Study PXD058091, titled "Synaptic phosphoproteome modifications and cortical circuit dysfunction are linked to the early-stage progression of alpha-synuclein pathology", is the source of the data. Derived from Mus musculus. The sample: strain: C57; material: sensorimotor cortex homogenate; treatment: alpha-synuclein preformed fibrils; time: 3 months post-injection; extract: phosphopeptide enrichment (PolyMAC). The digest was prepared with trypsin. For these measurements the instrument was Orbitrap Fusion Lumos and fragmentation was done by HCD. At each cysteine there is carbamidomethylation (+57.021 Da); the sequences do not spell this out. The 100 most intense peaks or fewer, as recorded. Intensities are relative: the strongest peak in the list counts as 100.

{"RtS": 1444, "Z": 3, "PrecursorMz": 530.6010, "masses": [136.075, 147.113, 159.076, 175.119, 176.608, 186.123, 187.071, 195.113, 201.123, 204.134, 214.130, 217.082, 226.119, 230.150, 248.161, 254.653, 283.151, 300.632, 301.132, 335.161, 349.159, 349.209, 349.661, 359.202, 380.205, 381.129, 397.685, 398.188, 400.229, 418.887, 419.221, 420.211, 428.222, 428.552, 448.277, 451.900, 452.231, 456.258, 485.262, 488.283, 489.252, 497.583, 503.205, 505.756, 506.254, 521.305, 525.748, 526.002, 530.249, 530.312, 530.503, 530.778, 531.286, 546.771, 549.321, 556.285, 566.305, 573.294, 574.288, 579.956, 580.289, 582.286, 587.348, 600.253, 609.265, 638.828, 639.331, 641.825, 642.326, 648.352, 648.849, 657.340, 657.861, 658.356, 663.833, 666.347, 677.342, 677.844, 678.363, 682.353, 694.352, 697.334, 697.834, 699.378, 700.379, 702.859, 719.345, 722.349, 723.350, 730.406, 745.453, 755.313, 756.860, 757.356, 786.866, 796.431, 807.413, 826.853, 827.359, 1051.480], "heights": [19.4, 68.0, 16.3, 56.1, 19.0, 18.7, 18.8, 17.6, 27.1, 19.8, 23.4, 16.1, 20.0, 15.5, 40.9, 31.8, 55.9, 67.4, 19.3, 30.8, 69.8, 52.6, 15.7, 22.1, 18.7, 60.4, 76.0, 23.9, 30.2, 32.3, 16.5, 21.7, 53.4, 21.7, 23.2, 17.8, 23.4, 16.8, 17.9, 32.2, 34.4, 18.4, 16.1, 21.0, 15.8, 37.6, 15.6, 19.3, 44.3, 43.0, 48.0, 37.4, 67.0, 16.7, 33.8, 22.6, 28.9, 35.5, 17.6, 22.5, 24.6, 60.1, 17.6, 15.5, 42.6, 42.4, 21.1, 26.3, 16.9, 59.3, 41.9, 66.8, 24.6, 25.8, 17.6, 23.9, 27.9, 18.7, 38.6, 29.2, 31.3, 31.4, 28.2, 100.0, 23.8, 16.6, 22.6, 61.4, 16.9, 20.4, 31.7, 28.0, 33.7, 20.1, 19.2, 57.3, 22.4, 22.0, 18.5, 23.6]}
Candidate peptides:
* DCARPPPPPLQADR [very high]
Molecular formula: C67H108N22O21S | Theoretical neutral mass: 1588.7780 Da | Explained intensity: 20% | Cleavages seen: 7 of 13 | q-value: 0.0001 | Neutral mass: 1588.781 Da
Peak annotations:
- 175.12: y1
- 300.63: b5^2+
- 301.13: b5^2+ 13C
- 349.16: b6^2+
- 349.66: b6^2+ 13C
- 397.69: b7^2+
- 398.19: b7^2+ 13C
- 503.21: b4
- 600.25: b5
- 641.83: b12-H2O^2+
- 642.33: b12-H2O^2+ 13C
- 657.86: y12^2+
- 682.35: y6-NH3
- 699.38: y6
- 700.38: y6 13C
- 796.43: y7